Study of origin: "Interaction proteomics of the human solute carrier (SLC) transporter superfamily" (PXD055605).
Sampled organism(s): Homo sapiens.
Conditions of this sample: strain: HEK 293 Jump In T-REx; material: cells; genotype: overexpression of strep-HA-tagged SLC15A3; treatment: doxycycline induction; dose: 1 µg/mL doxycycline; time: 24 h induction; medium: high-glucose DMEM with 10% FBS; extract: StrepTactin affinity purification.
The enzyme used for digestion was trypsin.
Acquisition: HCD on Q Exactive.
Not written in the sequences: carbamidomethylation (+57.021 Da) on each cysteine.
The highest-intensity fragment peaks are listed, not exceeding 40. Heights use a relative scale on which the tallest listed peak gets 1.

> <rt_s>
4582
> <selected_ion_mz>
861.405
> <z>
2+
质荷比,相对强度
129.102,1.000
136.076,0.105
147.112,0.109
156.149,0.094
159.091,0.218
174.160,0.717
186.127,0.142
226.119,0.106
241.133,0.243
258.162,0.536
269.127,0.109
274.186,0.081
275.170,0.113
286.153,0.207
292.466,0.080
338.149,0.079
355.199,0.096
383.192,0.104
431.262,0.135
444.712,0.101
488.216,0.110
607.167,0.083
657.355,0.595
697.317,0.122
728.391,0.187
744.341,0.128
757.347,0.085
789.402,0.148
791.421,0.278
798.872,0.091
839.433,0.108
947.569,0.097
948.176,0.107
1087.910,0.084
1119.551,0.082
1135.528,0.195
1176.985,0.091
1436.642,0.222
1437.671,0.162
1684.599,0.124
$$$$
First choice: WVSDVDEYAPEGVQK
Match confidence: 99%
Formula: C77H112N18O27 | Monoisotopic mass: 1720.7944 Da | Explained intensity: 51% | Bond coverage: 8 of 14 | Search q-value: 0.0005 | From protein: Ras-related protein Rab-15 (RAB15, P59190) | Residues: 102-116 | Residues whose order the peaks leave open: W1-V2, S3-D4, D6-Y8, P10-E11, G12-V13
Fragment matches: 147.112 (y1+ +K); 275.170 (y2+ +Q); 431.262 (y4+ +GV); 657.355 (y6+ +PE); 728.391 (y7+ +A); 1135.528 (y10+ +DEY); 1436.642 (y13+ +SDV); 286.153 (b2+ +WV); 488.216 (b4+ +SD); 129.102 (y1-H2O+); 258.162 (a2+); 383.192 (internal PEGV); 136.076 (Imm-Y); 159.091 (Imm-W)